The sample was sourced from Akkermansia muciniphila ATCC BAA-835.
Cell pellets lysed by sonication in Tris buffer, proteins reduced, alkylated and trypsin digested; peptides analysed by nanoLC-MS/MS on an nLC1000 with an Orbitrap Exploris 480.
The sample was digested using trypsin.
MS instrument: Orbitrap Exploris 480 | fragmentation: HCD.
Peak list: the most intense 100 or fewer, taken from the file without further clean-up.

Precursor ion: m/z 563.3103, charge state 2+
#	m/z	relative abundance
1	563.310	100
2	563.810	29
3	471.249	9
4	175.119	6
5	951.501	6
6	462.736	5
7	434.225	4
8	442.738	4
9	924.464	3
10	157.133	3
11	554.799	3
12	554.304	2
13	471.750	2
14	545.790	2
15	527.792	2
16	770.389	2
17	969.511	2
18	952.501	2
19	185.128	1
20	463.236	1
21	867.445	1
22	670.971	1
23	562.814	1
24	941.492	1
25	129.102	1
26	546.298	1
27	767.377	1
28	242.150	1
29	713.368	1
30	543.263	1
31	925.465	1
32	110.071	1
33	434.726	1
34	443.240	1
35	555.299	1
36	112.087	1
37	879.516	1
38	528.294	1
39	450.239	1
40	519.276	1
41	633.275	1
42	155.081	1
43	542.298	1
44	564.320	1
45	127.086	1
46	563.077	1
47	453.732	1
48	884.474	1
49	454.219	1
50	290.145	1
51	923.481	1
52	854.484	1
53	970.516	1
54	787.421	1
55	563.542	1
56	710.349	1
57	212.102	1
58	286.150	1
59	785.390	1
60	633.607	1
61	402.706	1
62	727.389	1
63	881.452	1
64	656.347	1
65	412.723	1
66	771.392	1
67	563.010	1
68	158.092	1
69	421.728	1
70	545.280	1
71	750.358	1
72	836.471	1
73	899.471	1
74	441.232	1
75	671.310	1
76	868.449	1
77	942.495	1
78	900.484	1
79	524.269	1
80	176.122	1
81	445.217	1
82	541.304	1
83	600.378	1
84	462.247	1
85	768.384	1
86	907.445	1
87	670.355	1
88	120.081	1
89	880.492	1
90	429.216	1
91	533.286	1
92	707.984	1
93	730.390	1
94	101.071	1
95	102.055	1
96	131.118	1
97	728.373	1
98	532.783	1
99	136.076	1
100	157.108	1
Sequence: ALGPGGLNRDR (confidence 99%)
Chemical formula: C46H80N18O15
Precursor error: +0.9 ppm
Backbone bonds with an ion: 7 of 10
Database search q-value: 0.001
Protein match: DNA-directed RNA polymerase subunit beta (rpoB, B2UQY2)
Protein's organism: Akkermansia muciniphila
Cleavage: one end was not made by the enzyme
Assignments: imm(R-NH3) 112.087, GP-CO internal 127.086, GP internal 155.081, y1-H2O 157.108, a2 157.133, y1-NH3 158.092, y1 175.119, y1 isotope 176.122, b2 185.128, GPG internal 212.102, b3 242.150, y2 290.145, y3-NH3 429.216, y8-NH3++ 434.225, y8-NH3++ isotope 434.726, y8++ 442.738, y8++ isotope 443.240, y9-H2O++ 462.247, y9-NH3++ 462.736, y9-NH3++ isotope 463.236, y9++ 471.249, y9++ isotope 471.750, y10-NH3++ 519.276, y10++ 527.792, y10++ isotope 528.294, y4-NH3 543.263, precursor-H2O++ 554.304, precursor-NH3++ 554.799, precursor-NH3++ isotope 555.299, precursor++ 563.310, precursor++ isotope 563.810, y5-NH3 656.347, y6-NH3 713.368, y6 730.390, y7-NH3 770.389, y7-NH3 isotope 771.392, y7 787.421, b9 836.471, y8-NH3 867.445, y8-NH3 isotope 868.449, y8 884.474, y9-H2O 923.481, y9-NH3 924.464, y9-NH3 isotope 925.465, y9 941.492, y9 isotope 942.495, b10 951.501, b10 isotope 952.501